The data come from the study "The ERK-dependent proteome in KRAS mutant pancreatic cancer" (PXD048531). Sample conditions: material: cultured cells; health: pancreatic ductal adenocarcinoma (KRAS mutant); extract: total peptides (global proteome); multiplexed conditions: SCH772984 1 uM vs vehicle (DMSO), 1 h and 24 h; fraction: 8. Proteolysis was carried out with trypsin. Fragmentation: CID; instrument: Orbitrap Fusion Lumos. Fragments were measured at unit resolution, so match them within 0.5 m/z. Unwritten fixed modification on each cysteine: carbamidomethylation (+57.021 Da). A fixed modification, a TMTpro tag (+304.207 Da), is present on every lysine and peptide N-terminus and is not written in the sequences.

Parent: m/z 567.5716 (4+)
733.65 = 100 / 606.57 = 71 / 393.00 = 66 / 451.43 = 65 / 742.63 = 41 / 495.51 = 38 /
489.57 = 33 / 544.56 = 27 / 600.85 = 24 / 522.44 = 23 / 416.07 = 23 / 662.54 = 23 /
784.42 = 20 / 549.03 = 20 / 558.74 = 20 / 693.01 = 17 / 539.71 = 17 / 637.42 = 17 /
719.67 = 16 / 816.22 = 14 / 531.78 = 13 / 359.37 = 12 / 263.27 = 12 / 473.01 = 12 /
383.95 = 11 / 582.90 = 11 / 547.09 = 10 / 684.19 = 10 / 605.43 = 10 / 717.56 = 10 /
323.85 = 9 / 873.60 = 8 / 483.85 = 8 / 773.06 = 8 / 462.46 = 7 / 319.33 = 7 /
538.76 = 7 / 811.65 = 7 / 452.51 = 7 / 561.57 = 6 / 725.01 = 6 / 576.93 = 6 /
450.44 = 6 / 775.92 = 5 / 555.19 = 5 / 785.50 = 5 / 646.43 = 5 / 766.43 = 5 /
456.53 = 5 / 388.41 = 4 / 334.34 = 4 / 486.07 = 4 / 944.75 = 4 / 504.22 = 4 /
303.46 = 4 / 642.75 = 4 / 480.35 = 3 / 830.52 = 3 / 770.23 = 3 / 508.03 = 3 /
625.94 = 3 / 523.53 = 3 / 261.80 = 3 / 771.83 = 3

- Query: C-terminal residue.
  Lysine, written K.

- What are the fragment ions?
  y4++ (393.00), y1+ (451.43), y1+ M+1 (452.51), b6++ (473.01), y2+ (522.44), y2+ M+1 (523.53), y3+ (637.42), b3+ (646.43), y9++ (662.54), b10-H2O++ (684.19), b10++ (693.01), b4+ (717.56), y10++ (719.67), b11-H2O++ (733.65), b11++ (742.63), y11++ (775.92), y4+ (784.42), y4+ M+1 (785.50), y12++ (811.65), b12++ (816.22), b5+ (830.52), b13++ (873.60), b6+ (944.75)

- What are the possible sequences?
  NQVALNPQNTVFDAK
Posterior probability: 99%

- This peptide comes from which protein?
  Heat shock 70 kDa protein 1A (HSPA1A, P0DMV8), residues 57 to 71.